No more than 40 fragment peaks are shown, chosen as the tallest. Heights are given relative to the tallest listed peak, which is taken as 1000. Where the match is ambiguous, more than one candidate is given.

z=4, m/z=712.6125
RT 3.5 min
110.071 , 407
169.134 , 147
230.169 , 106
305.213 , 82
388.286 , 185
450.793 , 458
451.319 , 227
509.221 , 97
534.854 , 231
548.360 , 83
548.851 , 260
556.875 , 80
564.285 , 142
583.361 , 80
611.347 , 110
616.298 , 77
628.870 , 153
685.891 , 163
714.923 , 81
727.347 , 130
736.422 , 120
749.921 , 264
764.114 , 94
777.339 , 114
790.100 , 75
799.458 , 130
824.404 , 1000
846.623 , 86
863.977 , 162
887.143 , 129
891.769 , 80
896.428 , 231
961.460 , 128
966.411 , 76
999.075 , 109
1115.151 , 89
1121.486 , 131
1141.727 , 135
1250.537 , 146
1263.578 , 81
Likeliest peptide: [TMTpro]-YK[TMTpro]PVC[Carbamidomethyl]NQVEC[Carbamidomethyl]HPYFNQR
Match confidence: 99%
Modifications: a TMTpro tag on the N-terminus, a TMTpro tag on K2, carbamidomethylation on C5 and carbamidomethylation on C10
Elemental formula: C114[13C]14H193N31[15N]4O34S2
Mass error: -1.1 ppm
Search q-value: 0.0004
Neutral mass: 2846.421 Da
Peak annotations:
110.071 , 407 [immonium H]
169.134 , 147 [?]
230.169 , 106 [?]
305.213 , 82 [cleaved tag]
388.286 , 185 [?]
450.793 , 458 [b(2)^2]
451.319 , 227 [?]
509.221 , 97 [?]
534.854 , 231 [?]
548.360 , 83 [?]
548.851 , 260 [b(4)^2]
556.875 , 80 [?]
564.285 , 142 [y(4)]
583.361 , 80 [?]
611.347 , 110 [?]
616.298 , 77 [?]
628.870 , 153 [b(5)^2]
685.891 , 163 [b(6)^2]
714.923 , 81 [?]
727.347 , 130 [y(5)]
736.422 , 120 [?]
749.921 , 264 [b(7)^2]
764.114 , 94 [?]
777.339 , 114 [?]
790.100 , 75 [?]
799.458 , 130 [b(8)^2]
824.404 , 1000 [y(6)]
846.623 , 86 [?]
863.977 , 162 [b(9)^2]
887.143 , 129 [?]
891.769 , 80 [b(16)^3]
896.428 , 231 [?]
961.460 , 128 [y(7)]
966.411 , 76 [?]
999.075 , 109 [?]
1115.151 , 89 [?]
1121.486 , 131 [y(8)]
1141.727 , 135 [?]
1250.537 , 146 [y(9)]
1263.578 , 81 [?]

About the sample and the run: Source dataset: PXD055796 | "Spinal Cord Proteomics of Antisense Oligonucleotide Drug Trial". The sample is from Homo sapiens. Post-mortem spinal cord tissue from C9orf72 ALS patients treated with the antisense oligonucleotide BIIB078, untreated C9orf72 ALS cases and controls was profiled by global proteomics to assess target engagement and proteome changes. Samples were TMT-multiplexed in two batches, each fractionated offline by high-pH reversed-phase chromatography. Conditions of this sample: run type: fraction series; material: spinal cord tissue; extract: high-pH reversed-phase peptide fraction; fraction: 23. Protein digestion was performed with trypsin. The fragmentation method was HCD, and the measurements were made on Orbitrap Astral.